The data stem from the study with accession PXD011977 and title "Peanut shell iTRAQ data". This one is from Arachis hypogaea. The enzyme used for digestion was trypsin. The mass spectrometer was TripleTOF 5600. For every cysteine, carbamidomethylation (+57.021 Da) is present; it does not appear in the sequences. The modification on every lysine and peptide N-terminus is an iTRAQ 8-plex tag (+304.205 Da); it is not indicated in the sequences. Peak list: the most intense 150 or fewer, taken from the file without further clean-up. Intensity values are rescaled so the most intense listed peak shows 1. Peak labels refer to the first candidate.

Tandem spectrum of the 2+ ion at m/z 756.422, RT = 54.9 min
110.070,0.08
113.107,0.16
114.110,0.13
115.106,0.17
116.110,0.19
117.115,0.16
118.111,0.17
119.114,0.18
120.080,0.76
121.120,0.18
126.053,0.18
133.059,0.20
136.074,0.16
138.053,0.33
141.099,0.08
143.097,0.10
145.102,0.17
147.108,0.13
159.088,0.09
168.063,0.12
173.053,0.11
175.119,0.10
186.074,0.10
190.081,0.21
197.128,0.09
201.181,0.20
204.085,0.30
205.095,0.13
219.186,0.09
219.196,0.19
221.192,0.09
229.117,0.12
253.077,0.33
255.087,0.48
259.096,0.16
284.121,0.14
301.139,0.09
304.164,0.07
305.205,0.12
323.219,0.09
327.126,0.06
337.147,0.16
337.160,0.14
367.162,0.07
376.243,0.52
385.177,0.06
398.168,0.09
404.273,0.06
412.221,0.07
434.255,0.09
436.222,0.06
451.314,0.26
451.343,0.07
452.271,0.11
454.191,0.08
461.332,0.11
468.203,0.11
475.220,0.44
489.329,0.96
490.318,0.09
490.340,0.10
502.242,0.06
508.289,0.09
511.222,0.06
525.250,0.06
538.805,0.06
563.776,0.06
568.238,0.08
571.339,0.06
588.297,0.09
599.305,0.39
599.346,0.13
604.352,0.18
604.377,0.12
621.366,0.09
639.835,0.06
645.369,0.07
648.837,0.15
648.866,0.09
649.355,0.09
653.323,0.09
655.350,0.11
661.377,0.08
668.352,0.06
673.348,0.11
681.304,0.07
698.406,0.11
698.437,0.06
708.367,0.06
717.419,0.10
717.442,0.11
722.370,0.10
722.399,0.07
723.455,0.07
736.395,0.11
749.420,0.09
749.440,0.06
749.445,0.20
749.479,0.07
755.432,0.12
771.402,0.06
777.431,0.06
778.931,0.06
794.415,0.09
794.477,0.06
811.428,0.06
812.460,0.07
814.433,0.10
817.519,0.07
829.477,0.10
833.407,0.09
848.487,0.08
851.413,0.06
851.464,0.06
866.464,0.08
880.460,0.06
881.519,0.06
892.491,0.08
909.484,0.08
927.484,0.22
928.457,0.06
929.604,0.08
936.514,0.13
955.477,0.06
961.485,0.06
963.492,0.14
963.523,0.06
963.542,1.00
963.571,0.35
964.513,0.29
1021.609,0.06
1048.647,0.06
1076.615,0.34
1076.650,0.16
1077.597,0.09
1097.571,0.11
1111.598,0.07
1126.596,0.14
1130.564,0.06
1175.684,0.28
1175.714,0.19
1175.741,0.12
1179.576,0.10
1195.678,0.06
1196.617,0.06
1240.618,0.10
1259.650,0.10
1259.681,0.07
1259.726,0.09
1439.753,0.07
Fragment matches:
- 133.059: y(1) +N
- 190.081: y(2) +G
- 337.147: y(3) +F
- 436.222: y(4) +V
- 376.243: b(1) +A
- 489.329: b(2) +L
- 749.445: b(4) +PY
- 963.542: b(6) +VD
- 1076.615: b(7) +I
- 1175.684: b(8) +V
- 173.053: y(2)-NH3
- 461.332: a(2)
- 304.164: int VFG
- 588.297: int PYVDI
- 136.074: imm(Y)
- 113.107: reporter ion
- 114.110: reporter ion
- 115.106: reporter ion
- 116.110: reporter ion
- 117.115: reporter ion
- 118.111: reporter ion
- 119.114: reporter ion
- 121.120: reporter ion
Peptide candidates:
  ALPYVDIVFGN, probability 99%
Mods: only the fixed ones | Chemical formula: C65[13C]7H110N15[15N]O19 | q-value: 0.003 | Protein: Adenosine kinase (Ahy_A02g005504, A0A445E7D6) | Taxon: Arachis hypogaea | Observed mass: 1510.829 Da | Residues the ladder does not order: P3-Y4, V5-D6